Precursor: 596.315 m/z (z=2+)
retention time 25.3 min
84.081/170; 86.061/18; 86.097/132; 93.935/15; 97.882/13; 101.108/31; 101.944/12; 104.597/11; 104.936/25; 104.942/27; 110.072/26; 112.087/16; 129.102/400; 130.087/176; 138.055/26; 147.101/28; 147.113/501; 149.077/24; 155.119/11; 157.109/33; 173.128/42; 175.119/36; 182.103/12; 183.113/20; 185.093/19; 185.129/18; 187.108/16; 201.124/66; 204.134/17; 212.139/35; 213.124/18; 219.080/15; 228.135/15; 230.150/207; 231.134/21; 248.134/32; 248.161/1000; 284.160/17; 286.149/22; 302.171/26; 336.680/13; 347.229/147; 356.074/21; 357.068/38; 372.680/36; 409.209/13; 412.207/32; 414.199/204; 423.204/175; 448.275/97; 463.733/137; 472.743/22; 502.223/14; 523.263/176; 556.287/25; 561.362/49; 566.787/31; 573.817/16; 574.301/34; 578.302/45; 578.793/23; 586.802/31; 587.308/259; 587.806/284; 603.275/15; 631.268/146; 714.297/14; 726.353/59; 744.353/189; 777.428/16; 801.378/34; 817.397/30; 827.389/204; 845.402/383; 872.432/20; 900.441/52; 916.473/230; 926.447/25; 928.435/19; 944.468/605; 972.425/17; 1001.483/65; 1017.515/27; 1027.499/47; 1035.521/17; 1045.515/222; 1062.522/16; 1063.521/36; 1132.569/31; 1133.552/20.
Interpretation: REESEITVTK
Est. probability: 0.99
PTMs: none
Elemental formula: C49H86N14O20
Theoretical neutral mass: 1190.6143 Da
Bond coverage: 9 of 9
From protein: Vit-6 (WBGene00278499, A0A2A6BXK3)
Taxon: Pristionchus pacificus
Neutral mass: 1190.615 Da
Stretches of unproven order: none
Annotation:
mz,ion
147.113,y1
248.161,y2
347.229,y3
448.275,y4
561.362,y5
777.428,y7
1035.521,y9
286.149,b2
502.223,b4
631.268,b5
744.353,b6
372.680,b6++
845.402,b7
423.204,b7++
944.468,b8
472.743,b8++
1045.515,b9
523.263,b9++
129.102,y1-H2O
130.087,y1-NH3
230.150,y2-H2O
231.134,y2-NH3
1017.515,y9-H2O
827.389,b7-H2O
414.199,b7-H2O++
463.733,b8-H2O++
1027.499,b9-H2O
603.275,a5
916.473,a8
587.308,prec-H2O++
587.806,prec-NH3++
173.128,internal TV-CO
183.113,internal TV-H2O
201.124,internal TV
284.160,internal TVT-H2O
302.171,internal TVT
84.081,immonium K-NH3
86.097,immonium L/I
101.108,immonium K
112.087,immonium R-NH3

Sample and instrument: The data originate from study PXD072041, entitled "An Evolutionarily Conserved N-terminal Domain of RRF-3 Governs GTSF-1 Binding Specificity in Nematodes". The study's record names Caenorhabditis briggsae and Pristionchus pacificus. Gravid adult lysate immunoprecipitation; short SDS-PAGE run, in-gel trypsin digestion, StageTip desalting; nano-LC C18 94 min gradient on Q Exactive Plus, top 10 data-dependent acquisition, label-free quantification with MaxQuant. The sample: material: whole animals (gravid adults); genotype: wild type; treatment: IgG control (rabbit IgG); time: adult; extract: immunoprecipitation. Proteolysis was carried out with trypsin. Spectra were recorded on Q Exactive Plus using HCD fragmentation.